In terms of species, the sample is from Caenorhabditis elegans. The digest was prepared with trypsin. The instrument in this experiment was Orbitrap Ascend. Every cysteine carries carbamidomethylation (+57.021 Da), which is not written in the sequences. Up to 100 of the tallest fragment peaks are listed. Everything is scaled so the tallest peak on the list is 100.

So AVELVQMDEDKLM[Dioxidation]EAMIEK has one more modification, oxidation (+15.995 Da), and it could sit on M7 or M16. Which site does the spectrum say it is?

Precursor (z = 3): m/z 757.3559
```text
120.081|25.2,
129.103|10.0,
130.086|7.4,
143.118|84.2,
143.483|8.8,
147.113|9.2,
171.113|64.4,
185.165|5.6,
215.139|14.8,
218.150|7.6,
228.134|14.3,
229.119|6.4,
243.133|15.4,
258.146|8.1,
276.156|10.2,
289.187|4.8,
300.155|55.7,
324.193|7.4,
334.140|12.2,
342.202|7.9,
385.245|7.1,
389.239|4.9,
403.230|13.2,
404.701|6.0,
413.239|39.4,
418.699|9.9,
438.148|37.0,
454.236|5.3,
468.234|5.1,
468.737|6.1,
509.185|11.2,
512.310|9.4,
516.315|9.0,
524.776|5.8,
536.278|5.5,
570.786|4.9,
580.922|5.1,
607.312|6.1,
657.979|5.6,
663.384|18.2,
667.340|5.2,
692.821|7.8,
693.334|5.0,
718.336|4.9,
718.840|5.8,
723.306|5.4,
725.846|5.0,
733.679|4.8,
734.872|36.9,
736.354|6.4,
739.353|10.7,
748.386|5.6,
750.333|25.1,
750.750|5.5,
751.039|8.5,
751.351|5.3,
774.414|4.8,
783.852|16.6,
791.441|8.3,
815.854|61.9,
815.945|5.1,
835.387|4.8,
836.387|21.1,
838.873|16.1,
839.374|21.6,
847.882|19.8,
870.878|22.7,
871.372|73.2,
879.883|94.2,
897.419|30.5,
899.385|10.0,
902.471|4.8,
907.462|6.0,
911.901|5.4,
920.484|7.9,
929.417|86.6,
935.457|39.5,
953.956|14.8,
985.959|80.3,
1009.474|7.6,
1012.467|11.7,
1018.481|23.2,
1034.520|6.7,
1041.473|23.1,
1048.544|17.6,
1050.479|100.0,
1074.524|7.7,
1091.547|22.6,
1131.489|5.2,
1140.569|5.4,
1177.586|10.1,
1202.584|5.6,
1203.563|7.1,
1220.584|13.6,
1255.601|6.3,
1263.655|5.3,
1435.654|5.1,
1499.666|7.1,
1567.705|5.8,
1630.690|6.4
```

The site of modification is M16; the peptide is AVELVQMDEDKLM[Dioxidation]EAM[Oxidation]IEK. There is a fit between y12^2 at 750.333, y7 at 899.385 and y8 at 1012.467 and M16, and none between y12^2 at 750.333, y7 at 899.385 and y8 at 1012.467 and M7.

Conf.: probable
Ion assignments: y1-H2O at 129.103, y1-NH3 at 130.086, a2 at 143.118, y1 at 147.113, b2 at 171.113, internal EL-CO at 215.139, internal VQ at 228.134, internal VE at 229.119, internal EL at 243.133, y2-H2O at 258.146, y2 at 276.156, b3 at 300.155, internal VEL-H2O at 324.193, internal VEL at 342.202, a4 at 385.245, y3 at 389.239, b4 at 413.239, b5 at 512.310, y4 at 536.278, y9^2 at 570.786, y5 at 607.312, y11^2 at 692.821, y12-CH4SO^2 at 718.336, y12-CH4SO^2 iso1 at 718.840, y18^3 at 733.679, y6 at 736.354, y12^2 at 750.333, precursor-H2O^3 at 751.351, y13-CH4SO^2 at 783.852, y13^2 at 815.854, y7-CH4SO at 835.387, y14-CH4SO^2 at 847.882, y14-H2O^2 at 870.878, y14-NH3^2 at 871.372, y14^2 at 879.883, y15-CH4SO^2 at 897.419, y7 at 899.385, y15^2 at 929.417, y16-CH4SO^2 at 953.956, y16^2 at 985.959, y8 at 1012.467, y17-CH4SO^2 at 1018.481, y17-H2O^2 at 1041.473, y17^2 at 1050.479, y9 at 1140.569, y10 at 1255.601, y12-CH4SO at 1435.654, y12 at 1499.666, y13 at 1630.690